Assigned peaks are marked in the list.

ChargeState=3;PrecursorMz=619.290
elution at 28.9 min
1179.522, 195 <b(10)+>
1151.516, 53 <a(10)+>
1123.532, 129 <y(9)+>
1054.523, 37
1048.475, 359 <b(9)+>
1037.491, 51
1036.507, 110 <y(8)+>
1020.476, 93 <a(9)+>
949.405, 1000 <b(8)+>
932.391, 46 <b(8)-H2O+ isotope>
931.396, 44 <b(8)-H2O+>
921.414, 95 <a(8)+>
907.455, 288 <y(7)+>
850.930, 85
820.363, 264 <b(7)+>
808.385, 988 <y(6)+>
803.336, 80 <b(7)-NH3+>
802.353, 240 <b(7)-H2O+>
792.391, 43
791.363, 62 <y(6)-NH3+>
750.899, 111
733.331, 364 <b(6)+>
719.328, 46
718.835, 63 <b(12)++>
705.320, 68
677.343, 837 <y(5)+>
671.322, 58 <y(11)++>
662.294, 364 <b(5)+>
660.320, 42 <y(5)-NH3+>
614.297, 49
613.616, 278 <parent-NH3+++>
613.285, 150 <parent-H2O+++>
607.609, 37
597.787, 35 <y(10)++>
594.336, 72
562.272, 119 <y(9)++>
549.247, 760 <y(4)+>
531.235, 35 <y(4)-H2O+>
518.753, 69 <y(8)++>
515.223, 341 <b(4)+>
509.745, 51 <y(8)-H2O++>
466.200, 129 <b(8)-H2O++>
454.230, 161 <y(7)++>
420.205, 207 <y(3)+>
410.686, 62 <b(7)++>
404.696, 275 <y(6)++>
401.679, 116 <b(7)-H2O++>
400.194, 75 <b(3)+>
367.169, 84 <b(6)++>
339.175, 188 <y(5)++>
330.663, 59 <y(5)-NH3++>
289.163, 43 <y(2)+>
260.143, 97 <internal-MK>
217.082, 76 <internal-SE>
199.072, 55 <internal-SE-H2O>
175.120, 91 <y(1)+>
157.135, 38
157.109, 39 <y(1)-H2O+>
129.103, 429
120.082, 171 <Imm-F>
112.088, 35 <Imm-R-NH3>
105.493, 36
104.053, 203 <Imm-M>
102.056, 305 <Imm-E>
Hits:
1. RQDDFASEVMKEMNR: 0.99
Modifications: none
Elemental formula: C75H122N24O27S2
Theoretical neutral mass: 1854.8353 Da
Share of listed intensity explained: 90%
Cleavages seen: 12 of 14
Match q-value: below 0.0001
Protein match: Elongation factor Ts (tsf, A0A8S0WQD7)
Taxon: Acididesulfobacillus acetoxydans
Neutral mass: 1854.848 Da
Stretches of unproven order: R1-D3

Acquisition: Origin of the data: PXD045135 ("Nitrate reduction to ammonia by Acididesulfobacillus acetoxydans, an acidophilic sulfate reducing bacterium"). The sample under study is from Acididesulfobacillus acetoxydans. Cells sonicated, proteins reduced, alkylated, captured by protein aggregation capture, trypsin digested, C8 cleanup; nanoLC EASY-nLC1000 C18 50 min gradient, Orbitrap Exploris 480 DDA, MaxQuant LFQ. Sample details: strain: DSM 29876; material: cells; medium: anoxic basal medium with glycerol and yeast extract; time: mid-exponential phase; treatment: sulfate as electron acceptor (20 mM sulfate). enzyme=trypsin. Note that the data were acquired on Orbitrap Exploris 480 with HCD fragmentation.